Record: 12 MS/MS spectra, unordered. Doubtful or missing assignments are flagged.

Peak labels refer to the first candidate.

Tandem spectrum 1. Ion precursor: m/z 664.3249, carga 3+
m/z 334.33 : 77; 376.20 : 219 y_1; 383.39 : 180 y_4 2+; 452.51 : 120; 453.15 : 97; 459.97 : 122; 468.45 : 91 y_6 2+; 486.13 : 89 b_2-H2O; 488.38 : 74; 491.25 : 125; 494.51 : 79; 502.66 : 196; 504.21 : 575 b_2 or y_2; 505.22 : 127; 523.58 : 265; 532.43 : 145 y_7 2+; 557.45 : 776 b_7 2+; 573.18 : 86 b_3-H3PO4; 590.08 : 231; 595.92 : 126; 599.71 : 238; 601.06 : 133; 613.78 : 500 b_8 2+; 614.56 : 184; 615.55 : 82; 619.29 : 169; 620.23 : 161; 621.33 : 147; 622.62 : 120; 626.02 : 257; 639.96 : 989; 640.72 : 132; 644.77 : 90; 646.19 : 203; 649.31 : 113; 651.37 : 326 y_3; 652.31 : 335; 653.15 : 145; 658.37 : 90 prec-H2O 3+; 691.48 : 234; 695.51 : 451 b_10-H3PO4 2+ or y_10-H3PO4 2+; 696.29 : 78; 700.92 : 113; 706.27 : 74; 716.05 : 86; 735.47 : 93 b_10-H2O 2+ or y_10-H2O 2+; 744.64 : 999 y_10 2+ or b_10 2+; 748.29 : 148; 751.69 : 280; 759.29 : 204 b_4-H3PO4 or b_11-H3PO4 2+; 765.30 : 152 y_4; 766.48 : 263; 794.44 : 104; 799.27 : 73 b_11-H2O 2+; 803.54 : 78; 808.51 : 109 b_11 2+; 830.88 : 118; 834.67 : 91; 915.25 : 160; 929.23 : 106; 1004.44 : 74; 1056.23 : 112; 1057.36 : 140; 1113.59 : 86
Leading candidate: (+229.16)-NC(+57.02)S(+79.97)WAQGLNFQK(+229.16)
ID confidence: confident, 99%
Monoisotopic mass: 1989.9538 Da
Observed mass: 1989.953 Da

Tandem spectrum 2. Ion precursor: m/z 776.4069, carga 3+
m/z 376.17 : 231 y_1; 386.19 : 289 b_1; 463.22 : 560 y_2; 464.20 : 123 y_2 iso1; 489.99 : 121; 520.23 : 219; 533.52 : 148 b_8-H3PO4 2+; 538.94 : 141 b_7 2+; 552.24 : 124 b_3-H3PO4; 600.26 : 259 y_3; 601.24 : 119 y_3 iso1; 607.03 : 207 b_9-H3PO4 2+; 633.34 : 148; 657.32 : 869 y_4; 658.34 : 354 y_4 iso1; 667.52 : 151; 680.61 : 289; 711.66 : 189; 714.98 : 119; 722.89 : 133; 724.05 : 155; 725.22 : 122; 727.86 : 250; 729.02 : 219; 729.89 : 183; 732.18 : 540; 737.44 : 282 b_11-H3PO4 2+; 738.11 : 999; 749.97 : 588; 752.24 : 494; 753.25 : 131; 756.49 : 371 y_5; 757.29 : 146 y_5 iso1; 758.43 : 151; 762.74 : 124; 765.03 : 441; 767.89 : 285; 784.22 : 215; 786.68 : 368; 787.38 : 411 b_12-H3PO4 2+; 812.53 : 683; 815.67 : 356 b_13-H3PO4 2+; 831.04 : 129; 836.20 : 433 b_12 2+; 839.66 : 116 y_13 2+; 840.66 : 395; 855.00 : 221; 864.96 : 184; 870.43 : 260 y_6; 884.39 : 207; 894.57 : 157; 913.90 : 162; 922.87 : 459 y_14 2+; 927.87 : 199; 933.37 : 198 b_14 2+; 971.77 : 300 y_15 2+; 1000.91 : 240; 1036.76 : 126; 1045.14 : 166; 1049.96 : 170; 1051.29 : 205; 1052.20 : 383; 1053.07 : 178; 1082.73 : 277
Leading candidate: (+229.16)-RPS(+79.97)QNAISFFNVGHSK(+229.16)
ID confidence: tentative, 50%
Also possible: (+229.16)-RPSQNAIS(+79.97)FFNVGHSK(+229.16) [tentative, 45%]
Observed mass: 2326.199 Da

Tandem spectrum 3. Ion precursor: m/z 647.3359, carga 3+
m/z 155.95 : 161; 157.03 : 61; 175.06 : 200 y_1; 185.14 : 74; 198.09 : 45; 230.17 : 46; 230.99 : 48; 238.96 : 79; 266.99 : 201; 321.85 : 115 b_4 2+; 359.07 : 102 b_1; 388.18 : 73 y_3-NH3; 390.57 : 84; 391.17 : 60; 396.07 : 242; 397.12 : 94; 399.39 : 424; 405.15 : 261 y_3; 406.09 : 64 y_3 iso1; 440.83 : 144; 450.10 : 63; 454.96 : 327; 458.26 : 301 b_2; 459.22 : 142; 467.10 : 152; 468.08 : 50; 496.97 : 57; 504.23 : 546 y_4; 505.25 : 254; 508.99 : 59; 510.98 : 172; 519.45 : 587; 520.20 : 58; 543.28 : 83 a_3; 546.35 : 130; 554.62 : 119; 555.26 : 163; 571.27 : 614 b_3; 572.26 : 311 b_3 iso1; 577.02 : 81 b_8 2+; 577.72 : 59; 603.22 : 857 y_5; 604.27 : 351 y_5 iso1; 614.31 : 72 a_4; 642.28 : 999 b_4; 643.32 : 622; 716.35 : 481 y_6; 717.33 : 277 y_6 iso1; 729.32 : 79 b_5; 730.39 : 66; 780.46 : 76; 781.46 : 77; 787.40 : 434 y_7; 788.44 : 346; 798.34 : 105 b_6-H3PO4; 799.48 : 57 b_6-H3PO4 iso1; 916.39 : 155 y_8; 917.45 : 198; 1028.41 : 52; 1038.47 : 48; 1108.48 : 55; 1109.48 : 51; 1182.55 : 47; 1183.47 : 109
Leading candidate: (+229.16)-EVLASS(+79.97)QEALVVTER
ID confidence: leaning, 75%
Also possible: (+229.16)-EVLAS(+79.97)SQEALVVTER [doubtful, 20%]
Observed mass: 1938.986 Da

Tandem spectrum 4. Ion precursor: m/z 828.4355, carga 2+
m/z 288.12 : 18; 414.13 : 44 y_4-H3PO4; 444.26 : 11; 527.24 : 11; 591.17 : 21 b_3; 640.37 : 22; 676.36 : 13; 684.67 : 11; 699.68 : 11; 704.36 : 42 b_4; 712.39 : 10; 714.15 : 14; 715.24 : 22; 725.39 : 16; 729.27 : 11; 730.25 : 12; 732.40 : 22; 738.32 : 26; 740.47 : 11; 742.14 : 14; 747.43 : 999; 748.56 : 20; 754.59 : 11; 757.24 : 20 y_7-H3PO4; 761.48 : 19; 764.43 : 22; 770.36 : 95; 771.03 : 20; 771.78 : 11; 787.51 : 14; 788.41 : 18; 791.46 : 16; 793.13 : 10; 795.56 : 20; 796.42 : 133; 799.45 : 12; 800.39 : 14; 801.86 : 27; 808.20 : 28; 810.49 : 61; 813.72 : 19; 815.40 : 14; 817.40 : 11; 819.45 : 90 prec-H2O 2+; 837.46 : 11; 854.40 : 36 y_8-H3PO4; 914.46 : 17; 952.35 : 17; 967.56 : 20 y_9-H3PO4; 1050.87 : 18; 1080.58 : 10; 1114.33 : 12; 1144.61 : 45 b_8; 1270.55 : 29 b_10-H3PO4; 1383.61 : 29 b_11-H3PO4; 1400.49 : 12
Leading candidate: (+229.16)-TLM(+15.99)LPLTEGS(+79.97)LR
ID confidence: confident, 98%
Monoisotopic mass: 1654.8568 Da
Observed mass: 1654.856 Da

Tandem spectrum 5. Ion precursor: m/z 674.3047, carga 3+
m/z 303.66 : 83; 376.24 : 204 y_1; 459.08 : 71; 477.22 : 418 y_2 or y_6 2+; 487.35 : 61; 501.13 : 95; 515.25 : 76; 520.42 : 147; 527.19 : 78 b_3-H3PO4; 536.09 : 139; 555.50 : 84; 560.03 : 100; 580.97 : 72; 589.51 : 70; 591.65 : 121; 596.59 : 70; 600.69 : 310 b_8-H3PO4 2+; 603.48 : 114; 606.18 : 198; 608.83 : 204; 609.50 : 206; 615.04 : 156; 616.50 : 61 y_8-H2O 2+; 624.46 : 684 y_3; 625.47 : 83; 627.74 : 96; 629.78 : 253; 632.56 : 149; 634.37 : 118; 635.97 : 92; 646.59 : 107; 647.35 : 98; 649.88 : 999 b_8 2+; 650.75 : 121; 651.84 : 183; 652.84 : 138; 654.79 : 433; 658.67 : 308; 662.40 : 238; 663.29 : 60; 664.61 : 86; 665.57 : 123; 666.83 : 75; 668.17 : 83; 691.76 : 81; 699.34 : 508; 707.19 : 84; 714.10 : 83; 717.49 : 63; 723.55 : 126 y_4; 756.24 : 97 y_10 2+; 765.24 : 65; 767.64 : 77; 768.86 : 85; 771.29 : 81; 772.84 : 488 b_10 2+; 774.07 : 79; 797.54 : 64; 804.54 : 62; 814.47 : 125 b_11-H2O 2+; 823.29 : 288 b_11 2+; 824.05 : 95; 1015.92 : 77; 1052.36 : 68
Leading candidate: (+229.16)-T(+79.97)VDM(+15.99)ES(+79.97)TEVFTK(+229.16)
ID confidence: leaning, 80%
Also possible: (+229.16)-T(+79.97)VDM(+15.99)EST(+79.97)EVFTK(+229.16) [doubtful, 20%]
Observed mass: 2019.892 Da

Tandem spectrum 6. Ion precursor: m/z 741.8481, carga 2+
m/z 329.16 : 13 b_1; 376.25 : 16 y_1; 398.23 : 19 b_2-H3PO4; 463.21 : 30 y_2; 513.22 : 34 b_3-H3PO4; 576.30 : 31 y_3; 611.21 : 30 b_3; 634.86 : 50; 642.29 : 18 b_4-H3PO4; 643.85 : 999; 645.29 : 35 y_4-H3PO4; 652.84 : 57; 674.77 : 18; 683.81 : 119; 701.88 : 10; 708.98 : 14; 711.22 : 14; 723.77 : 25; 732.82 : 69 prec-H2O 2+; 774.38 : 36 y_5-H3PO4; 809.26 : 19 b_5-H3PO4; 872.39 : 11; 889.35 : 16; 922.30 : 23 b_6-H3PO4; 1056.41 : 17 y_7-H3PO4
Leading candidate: (+229.16)-VS(+79.97)DES(+79.97)LSK(+229.16)
ID confidence: confident, 99%
Monoisotopic mass: 1481.6822 Da
Observed mass: 1481.682 Da

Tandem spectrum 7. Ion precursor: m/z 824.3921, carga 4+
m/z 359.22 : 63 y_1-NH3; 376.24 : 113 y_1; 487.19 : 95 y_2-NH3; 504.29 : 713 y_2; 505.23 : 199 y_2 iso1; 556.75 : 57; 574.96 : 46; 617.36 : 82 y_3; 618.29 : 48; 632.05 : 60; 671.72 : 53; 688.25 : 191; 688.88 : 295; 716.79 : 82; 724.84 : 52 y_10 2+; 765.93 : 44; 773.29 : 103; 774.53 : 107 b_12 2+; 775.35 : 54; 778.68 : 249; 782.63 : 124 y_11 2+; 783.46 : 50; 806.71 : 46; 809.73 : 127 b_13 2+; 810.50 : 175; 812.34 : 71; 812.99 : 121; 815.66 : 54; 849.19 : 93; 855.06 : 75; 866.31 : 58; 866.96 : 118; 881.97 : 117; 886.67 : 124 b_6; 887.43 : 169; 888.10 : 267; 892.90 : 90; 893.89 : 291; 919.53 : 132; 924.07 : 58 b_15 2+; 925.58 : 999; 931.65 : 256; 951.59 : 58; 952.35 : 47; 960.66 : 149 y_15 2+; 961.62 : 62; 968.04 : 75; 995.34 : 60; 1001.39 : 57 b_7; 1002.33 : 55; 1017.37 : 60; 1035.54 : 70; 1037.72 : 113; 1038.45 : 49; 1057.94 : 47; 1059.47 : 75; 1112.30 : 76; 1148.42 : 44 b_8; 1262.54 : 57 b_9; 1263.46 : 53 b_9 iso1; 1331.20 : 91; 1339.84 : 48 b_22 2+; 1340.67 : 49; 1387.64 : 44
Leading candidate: (+229.16)-LLEDGEDFNLGDALDSS(+79.97)NSM(+15.99)QTIQK(+229.16)
ID confidence: doubtful, 35%
Also possible: (+229.16)-LLEDGEDFNLGDALDSSNS(+79.97)M(+15.99)QTIQK(+229.16) [doubtful, 25%]; (+229.16)-LLEDGEDFNLGDALDS(+79.97)SNSM(+15.99)QTIQK(+229.16) [doubtful, 20%]; (+229.16)-LLEDGEDFNLGDALDSSNSM(+15.99)QT(+79.97)IQK(+229.16) [doubtful, 15%]
Observed mass: 3293.539 Da

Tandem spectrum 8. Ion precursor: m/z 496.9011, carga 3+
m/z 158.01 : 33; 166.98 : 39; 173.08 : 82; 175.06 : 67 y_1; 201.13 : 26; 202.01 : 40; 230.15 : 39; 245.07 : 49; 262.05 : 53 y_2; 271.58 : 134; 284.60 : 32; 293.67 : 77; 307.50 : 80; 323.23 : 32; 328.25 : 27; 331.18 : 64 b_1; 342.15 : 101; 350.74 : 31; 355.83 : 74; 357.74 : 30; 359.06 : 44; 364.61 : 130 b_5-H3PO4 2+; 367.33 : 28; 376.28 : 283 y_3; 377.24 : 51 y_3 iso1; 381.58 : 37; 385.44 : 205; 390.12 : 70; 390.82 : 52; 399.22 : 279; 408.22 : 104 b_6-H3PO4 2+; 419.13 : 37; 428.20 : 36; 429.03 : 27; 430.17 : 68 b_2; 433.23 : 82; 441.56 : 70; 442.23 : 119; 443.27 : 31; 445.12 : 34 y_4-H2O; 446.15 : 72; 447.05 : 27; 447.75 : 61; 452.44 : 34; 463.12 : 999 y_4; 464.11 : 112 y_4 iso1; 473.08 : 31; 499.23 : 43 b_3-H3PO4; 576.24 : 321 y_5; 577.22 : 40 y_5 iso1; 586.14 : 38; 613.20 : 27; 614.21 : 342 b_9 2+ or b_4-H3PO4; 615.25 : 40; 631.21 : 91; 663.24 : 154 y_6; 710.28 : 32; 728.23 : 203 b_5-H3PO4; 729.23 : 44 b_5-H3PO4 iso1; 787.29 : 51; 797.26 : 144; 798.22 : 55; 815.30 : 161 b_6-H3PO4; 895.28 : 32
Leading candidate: (+229.16)-TVS(+79.97)DNSLSNSR
ID confidence: fairly confident, 95%
Monoisotopic mass: 1487.6820 Da
Observed mass: 1487.681 Da

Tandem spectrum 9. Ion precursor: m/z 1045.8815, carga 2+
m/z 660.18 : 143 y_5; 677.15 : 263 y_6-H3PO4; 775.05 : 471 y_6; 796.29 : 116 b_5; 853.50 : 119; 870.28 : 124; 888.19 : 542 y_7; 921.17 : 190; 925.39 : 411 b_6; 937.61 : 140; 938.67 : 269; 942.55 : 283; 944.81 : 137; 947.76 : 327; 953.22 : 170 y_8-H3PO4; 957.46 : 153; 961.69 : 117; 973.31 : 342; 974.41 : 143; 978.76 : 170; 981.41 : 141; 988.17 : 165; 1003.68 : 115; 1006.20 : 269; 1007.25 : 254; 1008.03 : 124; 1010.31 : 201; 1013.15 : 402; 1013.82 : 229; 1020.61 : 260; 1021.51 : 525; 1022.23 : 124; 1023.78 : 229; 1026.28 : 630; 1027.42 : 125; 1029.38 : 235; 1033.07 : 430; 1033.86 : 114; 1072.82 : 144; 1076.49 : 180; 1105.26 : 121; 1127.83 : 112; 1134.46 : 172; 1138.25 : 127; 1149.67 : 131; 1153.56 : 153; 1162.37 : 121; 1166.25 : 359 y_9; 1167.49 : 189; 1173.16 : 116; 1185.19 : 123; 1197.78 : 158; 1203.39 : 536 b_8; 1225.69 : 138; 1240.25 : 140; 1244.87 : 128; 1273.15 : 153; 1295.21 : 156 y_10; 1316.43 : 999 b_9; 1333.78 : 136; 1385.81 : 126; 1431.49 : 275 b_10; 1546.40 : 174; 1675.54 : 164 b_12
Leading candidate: (+229.16)-T(+79.97)LSNAEDYLDDEDS(+79.97)D
ID confidence: tentative, 50%
Also possible: (+229.16)-TLS(+79.97)NAEDYLDDEDS(+79.97)D [tentative, 50%]
Observed mass: 2089.748 Da

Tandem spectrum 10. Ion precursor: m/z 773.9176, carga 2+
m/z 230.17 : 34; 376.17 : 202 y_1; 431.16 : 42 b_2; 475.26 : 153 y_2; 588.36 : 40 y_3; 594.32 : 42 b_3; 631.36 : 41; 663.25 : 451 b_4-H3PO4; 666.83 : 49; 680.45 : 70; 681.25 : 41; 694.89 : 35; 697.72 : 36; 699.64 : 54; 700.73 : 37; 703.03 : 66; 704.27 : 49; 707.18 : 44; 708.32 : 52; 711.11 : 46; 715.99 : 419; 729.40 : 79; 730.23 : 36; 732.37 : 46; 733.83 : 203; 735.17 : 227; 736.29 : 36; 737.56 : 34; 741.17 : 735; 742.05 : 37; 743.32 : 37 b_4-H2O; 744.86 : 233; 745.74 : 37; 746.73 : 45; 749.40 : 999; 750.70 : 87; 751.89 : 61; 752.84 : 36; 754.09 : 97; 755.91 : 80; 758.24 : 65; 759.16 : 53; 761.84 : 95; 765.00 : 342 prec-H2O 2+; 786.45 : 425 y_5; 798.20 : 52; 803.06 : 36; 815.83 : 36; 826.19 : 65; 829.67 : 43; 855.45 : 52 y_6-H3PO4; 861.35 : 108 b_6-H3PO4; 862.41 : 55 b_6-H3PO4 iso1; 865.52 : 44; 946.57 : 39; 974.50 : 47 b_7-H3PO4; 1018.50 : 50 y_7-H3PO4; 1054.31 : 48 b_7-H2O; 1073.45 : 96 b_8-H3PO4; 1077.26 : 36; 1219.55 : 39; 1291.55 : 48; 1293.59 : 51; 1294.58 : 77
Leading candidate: (+229.16)-SNYS(+79.97)PTIVK(+229.16)
ID confidence: confident, 98%
Monoisotopic mass: 1545.8210 Da
Observed mass: 1545.821 Da

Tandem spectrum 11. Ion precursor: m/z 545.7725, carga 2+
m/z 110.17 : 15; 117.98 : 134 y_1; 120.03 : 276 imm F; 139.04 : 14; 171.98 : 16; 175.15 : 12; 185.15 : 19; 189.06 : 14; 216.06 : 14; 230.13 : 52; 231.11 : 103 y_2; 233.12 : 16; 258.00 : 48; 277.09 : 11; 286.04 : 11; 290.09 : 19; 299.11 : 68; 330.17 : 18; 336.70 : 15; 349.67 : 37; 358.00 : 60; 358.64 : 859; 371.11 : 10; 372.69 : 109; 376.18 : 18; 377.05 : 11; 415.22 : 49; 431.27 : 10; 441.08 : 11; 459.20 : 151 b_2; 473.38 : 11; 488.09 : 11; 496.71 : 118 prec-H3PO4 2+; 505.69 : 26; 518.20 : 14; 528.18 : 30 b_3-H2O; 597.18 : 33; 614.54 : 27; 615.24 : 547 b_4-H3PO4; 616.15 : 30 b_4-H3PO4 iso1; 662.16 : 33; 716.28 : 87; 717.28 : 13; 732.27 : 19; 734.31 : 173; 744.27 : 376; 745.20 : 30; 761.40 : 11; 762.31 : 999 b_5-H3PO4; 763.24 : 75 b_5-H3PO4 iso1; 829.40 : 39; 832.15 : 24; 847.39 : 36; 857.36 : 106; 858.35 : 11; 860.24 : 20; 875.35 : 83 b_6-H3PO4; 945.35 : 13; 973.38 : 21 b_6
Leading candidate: (+229.16)-QTSS(+79.97)FLV
ID confidence: leaning, 80%
Also possible: (+229.16)-QTS(+79.97)SFLV [doubtful, 20%]
Observed mass: 1089.530 Da

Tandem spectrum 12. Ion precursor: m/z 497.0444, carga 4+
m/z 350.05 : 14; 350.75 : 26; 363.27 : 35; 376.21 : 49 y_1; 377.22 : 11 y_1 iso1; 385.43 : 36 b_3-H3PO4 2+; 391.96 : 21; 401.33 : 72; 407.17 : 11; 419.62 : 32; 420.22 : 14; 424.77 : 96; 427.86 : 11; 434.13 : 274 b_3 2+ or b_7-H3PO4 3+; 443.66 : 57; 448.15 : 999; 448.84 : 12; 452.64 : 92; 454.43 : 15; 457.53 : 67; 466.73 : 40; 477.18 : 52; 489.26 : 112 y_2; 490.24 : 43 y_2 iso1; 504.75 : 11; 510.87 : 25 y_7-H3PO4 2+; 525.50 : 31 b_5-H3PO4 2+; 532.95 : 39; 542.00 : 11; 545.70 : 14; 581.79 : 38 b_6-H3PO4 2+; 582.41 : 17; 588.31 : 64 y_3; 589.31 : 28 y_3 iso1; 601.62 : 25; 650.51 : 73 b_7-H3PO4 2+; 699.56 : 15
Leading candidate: (+229.16)-K(+229.16)IS(+79.97)LS(+79.97)LHVLK(+229.16)
ID confidence: confident, 99%
Monoisotopic mass: 1984.1496 Da
Observed mass: 1984.148 Da

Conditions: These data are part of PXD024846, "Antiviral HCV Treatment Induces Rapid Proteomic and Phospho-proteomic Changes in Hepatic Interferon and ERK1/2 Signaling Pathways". Sample source (organism): Homo sapiens. Instrument | Orbitrap Fusion. Expect fragment mass errors of up to 0.5 m/z.